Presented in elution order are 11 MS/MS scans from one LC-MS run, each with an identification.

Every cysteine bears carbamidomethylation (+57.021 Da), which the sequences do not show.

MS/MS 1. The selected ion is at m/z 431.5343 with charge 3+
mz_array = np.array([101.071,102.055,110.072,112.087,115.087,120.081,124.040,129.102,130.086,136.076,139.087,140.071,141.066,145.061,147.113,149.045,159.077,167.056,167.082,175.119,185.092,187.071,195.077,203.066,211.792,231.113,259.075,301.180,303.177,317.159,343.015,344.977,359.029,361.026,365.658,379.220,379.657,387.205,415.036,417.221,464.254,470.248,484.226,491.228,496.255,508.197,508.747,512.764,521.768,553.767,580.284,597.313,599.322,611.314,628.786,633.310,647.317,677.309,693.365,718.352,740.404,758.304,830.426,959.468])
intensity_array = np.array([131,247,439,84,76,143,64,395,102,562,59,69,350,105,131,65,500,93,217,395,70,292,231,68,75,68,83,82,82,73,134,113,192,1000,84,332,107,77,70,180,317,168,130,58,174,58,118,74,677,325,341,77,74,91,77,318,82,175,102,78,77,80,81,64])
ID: GEDSM(ox)PESLRR (fairly high)
Mods: oxidation on M5; Chemical formula: C50H85N17O21S; Theoretical neutral mass: 1291.5827 Da; Protein match: UDP-glucose 4-epimerase (Gale, Q8R059); Measured neutral mass: 1291.581 Da
Fragment ions:
102.055  immonium E
112.087  immonium R-NH3
159.077  a2
175.119  y1
187.071  b2
379.220  y6++
464.254  y8-CH4SO++
496.255  y8++
521.768  y9-CH4SO++
553.767  y9++
740.404  y6-NH3

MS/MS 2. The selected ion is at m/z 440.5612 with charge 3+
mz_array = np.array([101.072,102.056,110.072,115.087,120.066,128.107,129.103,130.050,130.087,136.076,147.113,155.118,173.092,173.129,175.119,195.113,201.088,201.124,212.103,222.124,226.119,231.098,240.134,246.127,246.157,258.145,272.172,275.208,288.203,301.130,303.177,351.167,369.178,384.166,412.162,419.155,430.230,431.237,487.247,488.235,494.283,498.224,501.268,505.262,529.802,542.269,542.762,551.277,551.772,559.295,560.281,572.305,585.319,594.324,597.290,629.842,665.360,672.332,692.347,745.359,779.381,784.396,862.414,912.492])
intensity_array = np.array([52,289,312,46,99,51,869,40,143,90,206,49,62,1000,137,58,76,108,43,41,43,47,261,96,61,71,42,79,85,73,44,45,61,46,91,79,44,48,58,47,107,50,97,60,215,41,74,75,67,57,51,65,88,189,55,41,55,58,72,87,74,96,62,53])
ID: SIEKEEVKEQT (fairly high)
Mods: none; Chemical formula: C55H94N14O23; Theoretical neutral mass: 1318.6616 Da; Protein match: Interferon-induced protein with tetratricopeptide repeats 3 (Ifit3, Q64345); Measured neutral mass: 1318.662 Da
Fragment ions:
101.072  immonium Q
102.056  y1-H2O
120.066  y1
173.129  a2
201.124  b2
231.098  y2-NH3
487.247  y4-H2O
488.235  y4-NH3
505.262  y4
551.277  y9-H2O++
551.772  y9-NH3++
560.281  y9++
862.414  y7

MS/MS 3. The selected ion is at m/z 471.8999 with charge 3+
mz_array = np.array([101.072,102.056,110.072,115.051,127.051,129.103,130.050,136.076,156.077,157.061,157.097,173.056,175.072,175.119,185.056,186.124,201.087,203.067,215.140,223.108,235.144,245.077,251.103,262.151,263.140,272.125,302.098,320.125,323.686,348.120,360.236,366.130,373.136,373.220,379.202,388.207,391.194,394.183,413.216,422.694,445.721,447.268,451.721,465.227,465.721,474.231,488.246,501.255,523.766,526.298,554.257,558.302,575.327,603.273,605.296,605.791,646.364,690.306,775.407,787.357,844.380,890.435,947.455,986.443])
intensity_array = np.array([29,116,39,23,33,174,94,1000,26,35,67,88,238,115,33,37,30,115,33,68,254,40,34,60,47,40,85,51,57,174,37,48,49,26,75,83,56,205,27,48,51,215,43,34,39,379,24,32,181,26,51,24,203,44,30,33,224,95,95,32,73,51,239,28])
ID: GKELSDEELHEK (fairly high)
Mods: none; Chemical formula: C59H96N16O24; Theoretical neutral mass: 1412.6783 Da; Protein match: Interferon-induced very large GTPase 1 (Gvin1, Q80SU7); Measured neutral mass: 1412.678 Da
Fragment ions:
102.056  immonium E
110.072  immonium H
129.103  y1-H2O
186.124  b2
413.216  y3
526.298  y4
605.791  y10-H2O++
986.443  y8

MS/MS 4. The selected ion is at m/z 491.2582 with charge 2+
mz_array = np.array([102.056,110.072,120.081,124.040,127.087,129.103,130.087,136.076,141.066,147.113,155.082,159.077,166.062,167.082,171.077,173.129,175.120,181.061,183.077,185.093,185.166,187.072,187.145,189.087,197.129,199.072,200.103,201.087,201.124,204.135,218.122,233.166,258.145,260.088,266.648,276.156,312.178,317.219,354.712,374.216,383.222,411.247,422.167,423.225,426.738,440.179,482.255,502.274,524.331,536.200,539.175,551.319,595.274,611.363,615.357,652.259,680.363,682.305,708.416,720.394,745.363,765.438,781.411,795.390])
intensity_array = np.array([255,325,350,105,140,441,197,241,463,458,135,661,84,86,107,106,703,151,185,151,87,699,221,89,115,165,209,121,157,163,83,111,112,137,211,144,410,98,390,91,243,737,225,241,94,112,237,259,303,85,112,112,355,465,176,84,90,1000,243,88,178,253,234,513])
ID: TIPAFM(ox)TGK (fairly high)
Mods: oxidation on M6; Chemical formula: C44H72N10O13S; Theoretical neutral mass: 980.5001 Da; Protein match: V-type proton ATPase 116 kDa subunit a 4 (Atp6v0a4, Q920R6); Measured neutral mass: 980.502 Da
Fragment ions:
120.081  immonium F
129.103  y1-H2O
130.087  y1-NH3
147.113  y1
187.145  a2
197.129  b2-H2O
204.135  y2
383.222  b4
482.255  parent-H2O++
Apparently also in the isolation window: GELSGDFEK/2 at m/z 491.23, with b2 187.072, y2 276.156, y3 423.225, y5 595.274, y6 682.305, y7 795.390

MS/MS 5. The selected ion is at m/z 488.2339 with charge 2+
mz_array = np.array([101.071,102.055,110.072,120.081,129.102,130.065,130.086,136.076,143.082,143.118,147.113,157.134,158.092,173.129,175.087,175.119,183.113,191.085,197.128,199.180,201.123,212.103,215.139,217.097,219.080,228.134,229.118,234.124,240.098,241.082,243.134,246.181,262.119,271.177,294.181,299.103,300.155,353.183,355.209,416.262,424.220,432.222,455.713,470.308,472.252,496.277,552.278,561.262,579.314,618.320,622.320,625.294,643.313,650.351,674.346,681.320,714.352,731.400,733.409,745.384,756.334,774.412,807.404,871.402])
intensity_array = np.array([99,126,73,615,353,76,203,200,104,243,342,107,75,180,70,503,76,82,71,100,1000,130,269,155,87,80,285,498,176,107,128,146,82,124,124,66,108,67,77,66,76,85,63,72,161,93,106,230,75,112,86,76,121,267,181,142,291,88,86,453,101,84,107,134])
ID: NFAM(ox)SYVK (high)
Mods: oxidation on M4; Chemical formula: C44H66N10O13S; Theoretical neutral mass: 974.4532 Da; Protein match: Dedicator of cytokinesis protein 2 (Dock2, Q8C3J5); Measured neutral mass: 974.453 Da
Fragment ions:
120.081  immonium F
129.102  y1-H2O
130.086  y1-NH3
136.076  immonium Y
147.113  y1
234.124  a2
246.181  y2
262.119  b2
496.277  y4
579.314  y5-CH4SO
643.313  y5
650.351  y6-CH4SO
714.352  y6
Apparently also in the isolation window: DIAIEQER/2 at m/z 487.25, with y1 175.119, b2 229.118, b3 300.155, y3 432.222, y4 561.262, y5 674.346, y6 745.384

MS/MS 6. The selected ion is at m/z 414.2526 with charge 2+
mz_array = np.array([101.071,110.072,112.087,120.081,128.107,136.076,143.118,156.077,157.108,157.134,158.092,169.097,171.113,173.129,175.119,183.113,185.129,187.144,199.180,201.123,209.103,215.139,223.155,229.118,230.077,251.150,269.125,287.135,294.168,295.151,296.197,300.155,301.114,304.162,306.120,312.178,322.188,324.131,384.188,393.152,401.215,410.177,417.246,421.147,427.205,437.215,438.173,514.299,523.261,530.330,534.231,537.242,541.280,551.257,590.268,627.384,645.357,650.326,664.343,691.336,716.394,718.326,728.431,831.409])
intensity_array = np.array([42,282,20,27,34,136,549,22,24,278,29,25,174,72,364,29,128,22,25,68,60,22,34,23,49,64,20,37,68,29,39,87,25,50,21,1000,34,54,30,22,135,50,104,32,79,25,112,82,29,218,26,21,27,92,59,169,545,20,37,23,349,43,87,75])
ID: VTLLPER (high)
Mods: none; Chemical formula: C37H66N10O11; Theoretical neutral mass: 826.4913 Da; Protein match: Protein Niban 1 (Niban1, Q3UW53); Measured neutral mass: 826.491 Da
Fragment ions:
112.087  immonium R-NH3
157.108  y1-H2O
158.092  y1-NH3
173.129  a2
175.119  y1
183.113  b2-H2O
201.123  b2
287.135  y2-NH3
296.197  b3-H2O
304.162  y2
384.188  y3-NH3
401.215  y3
514.299  y4
627.384  y5
728.431  y6

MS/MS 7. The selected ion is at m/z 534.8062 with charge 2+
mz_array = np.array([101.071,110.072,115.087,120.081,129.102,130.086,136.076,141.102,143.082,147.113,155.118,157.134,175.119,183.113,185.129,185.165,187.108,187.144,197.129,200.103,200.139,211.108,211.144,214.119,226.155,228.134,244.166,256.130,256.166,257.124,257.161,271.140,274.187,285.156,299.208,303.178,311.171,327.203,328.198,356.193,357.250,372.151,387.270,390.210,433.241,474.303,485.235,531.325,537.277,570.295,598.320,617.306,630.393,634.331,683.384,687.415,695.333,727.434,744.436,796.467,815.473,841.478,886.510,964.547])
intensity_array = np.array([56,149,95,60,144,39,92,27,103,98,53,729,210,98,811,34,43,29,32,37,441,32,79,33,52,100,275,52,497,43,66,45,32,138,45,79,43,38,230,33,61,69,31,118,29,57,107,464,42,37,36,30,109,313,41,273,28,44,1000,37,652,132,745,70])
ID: NLNEQLLPK (fairly high)
Mods: none; Chemical formula: C47H81N13O15; Theoretical neutral mass: 1067.5975 Da; Protein match: Nck-associated protein 1-like (Nckap1l, Q8K1X4); Measured neutral mass: 1067.598 Da
Fragment ions:
101.071  immonium Q
129.102  y1-H2O
130.086  y1-NH3
147.113  y1
200.139  a2
211.108  b2-NH3
226.155  y2-H2O
228.134  b2
244.166  y2
357.250  y3
695.333  b6-NH3
727.434  y6
841.478  y7

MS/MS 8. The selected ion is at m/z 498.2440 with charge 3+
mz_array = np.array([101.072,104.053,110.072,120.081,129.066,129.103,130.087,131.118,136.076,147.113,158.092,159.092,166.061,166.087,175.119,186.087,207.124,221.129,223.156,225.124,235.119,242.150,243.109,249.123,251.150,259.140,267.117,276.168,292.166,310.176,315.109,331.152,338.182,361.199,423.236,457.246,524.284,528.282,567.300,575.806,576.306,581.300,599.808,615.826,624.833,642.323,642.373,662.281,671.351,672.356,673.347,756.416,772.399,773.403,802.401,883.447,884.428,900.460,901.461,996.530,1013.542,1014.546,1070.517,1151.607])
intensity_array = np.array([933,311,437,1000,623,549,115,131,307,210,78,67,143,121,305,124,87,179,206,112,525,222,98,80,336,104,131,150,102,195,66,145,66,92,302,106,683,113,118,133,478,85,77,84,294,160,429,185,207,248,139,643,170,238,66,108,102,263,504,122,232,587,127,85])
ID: MYKEEGLNAFYK (high)
Mods: none; Chemical formula: C69H101N15O20S; Theoretical neutral mass: 1491.7068 Da; Protein match: Solute carrier family 25 member 3 (Slc25a3, Q8VEM8); Measured neutral mass: 1491.710 Da
Fragment ions:
104.053  immonium M
120.081  immonium F
129.103  y1-H2O
130.087  y1-NH3
136.076  immonium Y
147.113  y1
267.117  a2
292.166  y2-H2O
310.176  y2
457.246  y3
528.282  y4
599.808  y10++
642.323  y5
1070.517  y9
Apparently also in the isolation window: GANPHLQTFTFTR/3 at m/z 497.26, with b2 129.066, y1 175.119, b3 243.109, y2 276.168, y3 423.236, y4 524.284, y5 671.351, y6 772.399, y7 900.460, y8 1013.542

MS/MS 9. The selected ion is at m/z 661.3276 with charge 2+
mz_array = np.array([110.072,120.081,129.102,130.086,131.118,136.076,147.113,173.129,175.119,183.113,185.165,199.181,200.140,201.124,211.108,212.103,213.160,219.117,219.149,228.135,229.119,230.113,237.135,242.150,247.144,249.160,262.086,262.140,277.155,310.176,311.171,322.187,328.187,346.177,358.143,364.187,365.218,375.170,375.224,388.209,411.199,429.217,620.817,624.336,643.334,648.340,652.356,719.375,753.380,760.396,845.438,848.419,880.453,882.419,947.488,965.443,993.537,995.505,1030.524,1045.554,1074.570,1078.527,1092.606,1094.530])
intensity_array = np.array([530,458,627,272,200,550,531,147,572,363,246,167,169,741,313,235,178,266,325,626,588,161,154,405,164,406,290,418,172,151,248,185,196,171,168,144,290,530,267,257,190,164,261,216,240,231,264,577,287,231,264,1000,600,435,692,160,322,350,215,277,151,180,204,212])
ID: LNM(ox)VEACLLDK (high)
Mods: oxidation on M3; Chemical formula: C55H96N14O19S2; Theoretical neutral mass: 1320.6418 Da; Protein match: Gamma-interferon-inducible lysosomal thiol reductase (Ifi30, Q9ESY9); Measured neutral mass: 1320.641 Da
Fragment ions:
129.102  y1-H2O
130.086  y1-NH3
147.113  y1
200.140  a2
211.108  b2-NH3
228.135  b2
262.140  y2
311.171  b3-CH4SO
358.143  b3-NH3
375.170  b3
375.224  y3
648.340  y5
719.375  y6
848.419  y7
947.488  y8
1030.524  y9-CH4SO
1094.530  y9
Apparently also in the isolation window: EVVLEEGTTAFK/2 at m/z 661.85, with b2 229.119, b3 328.187, y3 365.218, y6 624.336, y7 753.380, y8 882.419, y9 995.505

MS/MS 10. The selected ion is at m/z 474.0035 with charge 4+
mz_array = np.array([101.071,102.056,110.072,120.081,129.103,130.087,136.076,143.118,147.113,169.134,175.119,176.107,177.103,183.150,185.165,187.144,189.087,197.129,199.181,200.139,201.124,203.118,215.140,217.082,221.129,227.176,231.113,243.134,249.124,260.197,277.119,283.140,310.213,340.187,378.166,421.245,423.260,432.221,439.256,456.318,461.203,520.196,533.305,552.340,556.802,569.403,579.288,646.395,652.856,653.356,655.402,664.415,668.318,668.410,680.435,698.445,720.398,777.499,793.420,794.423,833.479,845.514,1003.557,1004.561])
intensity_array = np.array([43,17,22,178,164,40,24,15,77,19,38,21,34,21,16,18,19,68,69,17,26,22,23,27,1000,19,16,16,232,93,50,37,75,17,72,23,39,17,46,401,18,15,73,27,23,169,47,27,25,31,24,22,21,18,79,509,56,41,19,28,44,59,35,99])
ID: QHMGTLLSEEVAHVLTK (fairly high)
Mods: none; Chemical formula: C82H137N23O26S; Theoretical neutral mass: 1891.9826 Da; Protein match: Interferon-induced very large GTPase 1 (Gvin1, Q80SU7); Measured neutral mass: 1891.985 Da
Fragment ions:
101.071  a1
102.056  immonium E
110.072  immonium H
129.103  y1-H2O
130.087  y1-NH3
147.113  y1
556.802  y10++
668.318  b6
668.410  y6
Apparently also in the isolation window: TFEIPVIK/2 at m/z 473.78, with b2 249.124, y2 260.197, b3 378.166, y4 456.318, y5 569.403, y6 698.445, y7 845.514

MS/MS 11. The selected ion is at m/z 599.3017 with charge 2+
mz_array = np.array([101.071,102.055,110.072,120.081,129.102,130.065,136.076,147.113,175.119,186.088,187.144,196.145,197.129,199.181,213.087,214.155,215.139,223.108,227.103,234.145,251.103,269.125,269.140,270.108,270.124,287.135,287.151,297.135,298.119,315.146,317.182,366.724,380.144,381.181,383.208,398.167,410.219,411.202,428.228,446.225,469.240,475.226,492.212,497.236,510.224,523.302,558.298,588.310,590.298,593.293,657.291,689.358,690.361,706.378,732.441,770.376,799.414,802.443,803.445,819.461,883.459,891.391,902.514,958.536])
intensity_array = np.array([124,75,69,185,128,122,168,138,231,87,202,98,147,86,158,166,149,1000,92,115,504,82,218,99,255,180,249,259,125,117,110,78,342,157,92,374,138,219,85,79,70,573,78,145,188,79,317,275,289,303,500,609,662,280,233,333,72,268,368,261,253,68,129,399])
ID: QWLLFEM(ox)SK (high)
Mods: oxidation on M7; Chemical formula: C56H84N12O15S; Theoretical neutral mass: 1196.5900 Da; Protein match: H-2 class II histocompatibility antigen gamma chain (Cd74, P04441); Measured neutral mass: 1196.589 Da
Fragment ions:
101.071  a1
102.055  immonium E
120.081  immonium F
129.102  y1-H2O
147.113  y1
234.145  y2
287.151  a2
297.135  b2-H2O
298.119  b2-NH3
315.146  b2
317.182  y3-CH4SO
381.181  y3
410.219  b3-H2O
411.202  b3-NH3
428.228  b3
446.225  y4-CH4SO
492.212  y4-H2O
510.224  y4
523.302  b4-H2O
590.298  parent-H2O++
593.293  y5-CH4SO
657.291  y5
706.378  y6-CH4SO
770.376  y6
799.414  b6-H2O
819.461  y7-CH4SO
883.459  y7

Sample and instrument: The sample analysed here came from Mus musculus. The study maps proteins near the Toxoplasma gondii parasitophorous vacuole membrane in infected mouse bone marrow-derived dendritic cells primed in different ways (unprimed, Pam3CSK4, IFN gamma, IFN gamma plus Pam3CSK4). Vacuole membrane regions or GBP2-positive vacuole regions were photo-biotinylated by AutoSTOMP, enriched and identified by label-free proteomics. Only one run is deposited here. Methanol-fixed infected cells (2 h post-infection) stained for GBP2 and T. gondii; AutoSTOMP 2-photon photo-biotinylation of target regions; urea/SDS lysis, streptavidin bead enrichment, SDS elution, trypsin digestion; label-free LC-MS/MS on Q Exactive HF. Recorded for this sample: strain: T. gondii ME49 expressing GFP and luciferase; material: bone marrow-derived dendritic cells; treatment: Toxoplasma gondii infection; time: 2 h post-infection. Digestion of the proteins employed trypsin. The measurements used Q Exactive HF as the mass spectrometer and HCD for fragmentation.